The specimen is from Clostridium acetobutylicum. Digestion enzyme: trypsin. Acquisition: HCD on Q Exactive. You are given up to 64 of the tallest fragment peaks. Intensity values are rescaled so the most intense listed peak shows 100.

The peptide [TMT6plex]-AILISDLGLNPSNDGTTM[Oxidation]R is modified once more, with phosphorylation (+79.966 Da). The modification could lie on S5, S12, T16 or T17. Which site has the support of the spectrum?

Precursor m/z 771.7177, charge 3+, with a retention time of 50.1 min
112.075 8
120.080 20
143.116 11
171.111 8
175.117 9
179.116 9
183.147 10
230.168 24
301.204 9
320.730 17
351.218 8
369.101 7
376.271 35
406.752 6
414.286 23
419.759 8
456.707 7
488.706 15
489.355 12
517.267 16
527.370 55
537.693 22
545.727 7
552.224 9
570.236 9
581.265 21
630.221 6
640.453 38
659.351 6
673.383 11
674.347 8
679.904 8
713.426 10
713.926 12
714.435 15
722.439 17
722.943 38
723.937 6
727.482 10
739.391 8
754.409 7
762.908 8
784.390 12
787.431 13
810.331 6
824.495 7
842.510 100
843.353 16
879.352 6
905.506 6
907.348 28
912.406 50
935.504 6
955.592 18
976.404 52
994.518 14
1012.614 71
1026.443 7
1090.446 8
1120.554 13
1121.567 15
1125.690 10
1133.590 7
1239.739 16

So it is S12: [TMT6plex]-AILISDLGLNPS[Phospho]NDGTTM[Oxidation]R. A modification at S12 accounts for y5+ at 581.265 and y7+ at 810.331, whereas one at T16 does not. y5+ at 581.265 and y7+ at 810.331 can be matched with the modification on S12, but not with it on T17. y9++ at 537.693, b6+ at 842.510 and b8+ at 1012.614: consistent with S12, not with S5.

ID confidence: firm, 99%
Interpreted peaks: 143.116 [internal LG-CO], 171.111 [internal LG], 175.117 [y1+], 230.168 [tag ion], 301.204 [b1+], 414.286 [b2+], 488.706 [y9-H3PO4++], 517.267 [y5-CH4SO+], 527.370 [b3+], 537.693 [y9++], 545.727 [y10-H3PO4++], 581.265 [y5+], 640.453 [b4+], 727.482 [b5+], 810.331 [y7+], 824.495 [b6-H2O+], 842.510 [b6+], 879.352 [y8-H3PO4+], 955.592 [b7+], 976.404 [y9-H3PO4+], 1012.614 [b8+], 1090.446 [y10-H3PO4+], 1125.690 [b9+], 1239.739 [b10+]